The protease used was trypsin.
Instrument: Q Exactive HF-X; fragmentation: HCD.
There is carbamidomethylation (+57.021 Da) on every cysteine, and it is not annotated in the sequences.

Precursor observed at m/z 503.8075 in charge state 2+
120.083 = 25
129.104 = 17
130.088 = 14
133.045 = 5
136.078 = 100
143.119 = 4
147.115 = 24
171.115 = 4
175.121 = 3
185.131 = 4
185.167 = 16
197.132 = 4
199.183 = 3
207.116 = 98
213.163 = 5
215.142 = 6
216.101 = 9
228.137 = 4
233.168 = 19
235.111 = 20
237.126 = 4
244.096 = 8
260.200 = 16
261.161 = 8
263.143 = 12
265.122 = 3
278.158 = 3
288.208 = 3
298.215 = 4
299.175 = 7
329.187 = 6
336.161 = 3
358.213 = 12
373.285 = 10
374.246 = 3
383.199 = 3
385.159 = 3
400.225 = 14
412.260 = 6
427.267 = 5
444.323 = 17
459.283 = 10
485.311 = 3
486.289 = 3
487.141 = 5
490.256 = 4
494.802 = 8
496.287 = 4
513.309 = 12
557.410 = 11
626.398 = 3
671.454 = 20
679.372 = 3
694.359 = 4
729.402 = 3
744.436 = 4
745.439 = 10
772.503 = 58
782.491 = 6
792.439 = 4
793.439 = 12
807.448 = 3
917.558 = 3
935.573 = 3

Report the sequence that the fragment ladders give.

Neutral precursor mass: 1005.600 Da, from m/z 503.8075 at charge 2+.

Start at 19.018 (water plus a proton) and follow the y series from the C-terminus:
y1 147.115: +128.097 = K
y2 260.200: +113.085 = L/I
y3 373.285: +113.085 = L/I
y4 444.323: +71.038 = A
y5 557.410: +113.087 = L/I
y6 671.454: +114.044 = N
y7 772.503: +101.049 = T
y8 935.573: +163.070 = Y
Gap between the last y ion and the whole peptide (MH+): 71.03 = A

In the b series, reading runs from the N-terminus and begins at a proton (1.007):
b2 235.111: +234.104 = possibly A + Y, or F + S, or H + P
b3 336.161: +101.050 = T

It matches AYTNIALIK, which is 1005.586 Da by calculation. The ladders do not distinguish L from I.

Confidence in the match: 99%
Peak identities: {"147.115": "y1+", "260.200": "y2+", "373.285": "y3+", "444.323": "y4+", "557.410": "y5+", "671.454": "y6+", "772.503": "y7+", "935.573": "y8+", "235.111": "b2+", "336.161": "b3+", "129.104": "y1-H2O+", "130.088": "y1-NH3+", "917.558": "y8-H2O+", "459.283": "y8-H2O++", "729.402": "b7-H2O+", "207.116": "a2+", "494.802": "parent-H2O++", "185.131": "internal IA", "216.101": "internal TN", "228.137": "internal NI", "237.126": "internal YT-CO", "265.122": "internal YT", "298.215": "internal IAL", "299.175": "internal NIA", "329.187": "internal TNI", "400.225": "internal TNIA", "412.260": "internal NIAL", "136.078": "Y immonium"}